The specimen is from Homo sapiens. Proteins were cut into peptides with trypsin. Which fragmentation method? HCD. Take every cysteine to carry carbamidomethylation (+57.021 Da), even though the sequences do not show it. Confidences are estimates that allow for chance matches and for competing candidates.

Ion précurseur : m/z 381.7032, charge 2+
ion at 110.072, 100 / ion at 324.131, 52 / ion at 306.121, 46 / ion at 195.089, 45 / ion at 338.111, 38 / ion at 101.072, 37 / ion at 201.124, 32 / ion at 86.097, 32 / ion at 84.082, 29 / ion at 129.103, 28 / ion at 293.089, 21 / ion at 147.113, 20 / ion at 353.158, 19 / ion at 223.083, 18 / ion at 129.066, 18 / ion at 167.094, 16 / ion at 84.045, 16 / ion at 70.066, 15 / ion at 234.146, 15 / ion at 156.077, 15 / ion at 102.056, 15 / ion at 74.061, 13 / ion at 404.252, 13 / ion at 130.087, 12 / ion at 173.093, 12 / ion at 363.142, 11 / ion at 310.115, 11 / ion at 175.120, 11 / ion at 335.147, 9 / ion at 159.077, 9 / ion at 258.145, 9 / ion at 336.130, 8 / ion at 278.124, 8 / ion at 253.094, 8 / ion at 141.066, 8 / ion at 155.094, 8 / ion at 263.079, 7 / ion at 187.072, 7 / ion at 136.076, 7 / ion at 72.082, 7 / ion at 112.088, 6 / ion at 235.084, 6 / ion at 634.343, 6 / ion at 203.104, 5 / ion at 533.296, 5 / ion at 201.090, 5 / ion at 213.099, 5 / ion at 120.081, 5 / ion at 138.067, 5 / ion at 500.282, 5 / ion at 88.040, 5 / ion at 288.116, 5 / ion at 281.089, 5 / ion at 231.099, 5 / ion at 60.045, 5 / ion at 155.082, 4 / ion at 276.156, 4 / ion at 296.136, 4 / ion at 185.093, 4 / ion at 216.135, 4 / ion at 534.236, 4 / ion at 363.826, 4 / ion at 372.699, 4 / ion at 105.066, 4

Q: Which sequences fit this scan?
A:
1. GATEGLSK 0.98

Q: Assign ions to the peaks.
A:
147.113,y1
234.146,y2
404.252,y4
533.296,y5
634.343,y6
129.066,b2
129.103,y1-H2O
130.087,y1-NH3
216.135,y2-H2O
258.145,y5-H2O(2+)
101.072,a2
372.699,precursor-H2O(2+)
60.045,immonium S
74.061,immonium T
84.045,immonium E-H2O
84.082,immonium K-NH3
86.097,immonium L/I
102.056,immonium E

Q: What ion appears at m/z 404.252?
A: For m/z 404.252, the assignment is y4: the last 4 residues (GLSK), charge 1+.

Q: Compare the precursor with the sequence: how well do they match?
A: The error is -0.1 ppm, given a calculated m/z of 381.7032.

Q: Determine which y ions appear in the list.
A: y1, y2, y4, y5 and y6.

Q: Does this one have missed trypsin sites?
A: The peptide contains none.